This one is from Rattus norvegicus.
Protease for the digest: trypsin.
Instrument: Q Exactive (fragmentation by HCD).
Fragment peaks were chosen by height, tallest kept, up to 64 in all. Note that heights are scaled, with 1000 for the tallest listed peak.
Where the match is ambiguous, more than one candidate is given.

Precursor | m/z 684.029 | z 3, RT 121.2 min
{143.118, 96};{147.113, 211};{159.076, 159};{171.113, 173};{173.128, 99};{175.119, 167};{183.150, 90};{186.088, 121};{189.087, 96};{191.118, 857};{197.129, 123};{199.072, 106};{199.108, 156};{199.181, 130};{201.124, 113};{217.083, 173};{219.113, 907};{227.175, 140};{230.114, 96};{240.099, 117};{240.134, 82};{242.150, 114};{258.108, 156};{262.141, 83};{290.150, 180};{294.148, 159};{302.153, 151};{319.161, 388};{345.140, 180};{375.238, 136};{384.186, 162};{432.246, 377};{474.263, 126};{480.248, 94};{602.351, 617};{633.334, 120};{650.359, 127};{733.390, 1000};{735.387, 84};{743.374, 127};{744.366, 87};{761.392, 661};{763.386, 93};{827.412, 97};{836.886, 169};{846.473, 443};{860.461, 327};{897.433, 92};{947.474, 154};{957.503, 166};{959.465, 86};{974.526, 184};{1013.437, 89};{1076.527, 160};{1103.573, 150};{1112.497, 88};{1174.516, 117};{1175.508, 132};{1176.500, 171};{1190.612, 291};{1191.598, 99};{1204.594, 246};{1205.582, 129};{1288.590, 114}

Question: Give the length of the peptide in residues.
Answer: Residues: 20.

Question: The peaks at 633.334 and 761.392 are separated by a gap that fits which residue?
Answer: Gap: 128.058 | Match: glutamine (Q) | Residue mass: 128.059

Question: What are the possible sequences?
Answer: {"KFVGGSGQVSEQIMGLLGDK": "99%"}

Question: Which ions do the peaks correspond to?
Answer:
mz,ion
733.390,y7
761.392,b8
602.351,y6
846.473,y8
319.161,y3
432.246,y4
860.461,b9
1190.612,y11
1204.594,b12
147.113,y1
974.526,y9
345.140,int(SEQ)
171.113,int(GL)
217.083,int(SE)
957.503,y9-NH3
1076.527,b11
258.108,int(EQ)
302.153,int(IMG)
1103.573,y10
227.175,int(LL)
375.238,b3
199.181,int(LL-CO)
186.088,int(GQ)
633.334,b7
240.099,int(EQ-H2O)
242.150,int(QI)
199.072,int(SE-H2O)
143.118,int(GL-CO)
230.114,int(EQ-CO)
189.087,int(SE-CO)
744.366,b8-NH3
262.141,y2